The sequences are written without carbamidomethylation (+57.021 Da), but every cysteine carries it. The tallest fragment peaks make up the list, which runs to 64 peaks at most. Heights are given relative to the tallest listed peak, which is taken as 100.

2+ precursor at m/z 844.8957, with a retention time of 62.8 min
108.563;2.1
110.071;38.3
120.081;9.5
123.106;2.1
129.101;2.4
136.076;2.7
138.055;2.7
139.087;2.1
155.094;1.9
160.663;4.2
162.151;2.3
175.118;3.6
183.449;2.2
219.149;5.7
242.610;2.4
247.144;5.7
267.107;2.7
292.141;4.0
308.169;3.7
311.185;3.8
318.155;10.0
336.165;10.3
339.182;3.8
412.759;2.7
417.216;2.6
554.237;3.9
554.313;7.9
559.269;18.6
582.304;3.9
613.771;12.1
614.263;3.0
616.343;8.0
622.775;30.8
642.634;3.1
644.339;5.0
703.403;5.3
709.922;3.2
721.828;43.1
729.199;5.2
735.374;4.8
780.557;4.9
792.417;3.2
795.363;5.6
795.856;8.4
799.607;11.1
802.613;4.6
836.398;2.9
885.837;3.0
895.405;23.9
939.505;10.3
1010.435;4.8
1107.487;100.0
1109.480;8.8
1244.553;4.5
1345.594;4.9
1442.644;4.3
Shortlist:
1. VFPTHPDCPQFSTR: 99%
Modifications: only the fixed ones
Molecular formula: C75H109N21O22S
Precursor mass error: -0.5 ppm
Share of listed intensity explained: 66%
Protein: Coiled-coil domain-containing protein 27 (CCDC27, Q2M243)
Organism: Homo sapiens
Neutral mass: 1687.777 Da
Order not fixed by the main ion series: P9-T13
Assignments:
y(1) +R 175.12
y(6) 735.37
y(7) +C 895.41
y(8) +D 1010.44
y(9) +P 1107.49
y(10) +H 1244.55
y(10)++ 622.78
y(11) +T 1345.59
y(12) +P 1442.64
y(12)++ 721.83
y(13)++ +F 795.36
b(2) +VF 247.14
b(5) +PTH 582.30
y(10)-H2O++ 613.77
y(10)-NH3++ 614.26
a(2) 219.15
internal-PTH-H2O 318.16
internal-PTH 336.17
immonium H 110.07
immonium F 120.08

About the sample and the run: Derived from Homo sapiens. Conditions of this sample: material: ejaculated spermatozoa. The protein sample was treated with trypsin for digestion. The experiment used HCD for fragmentation.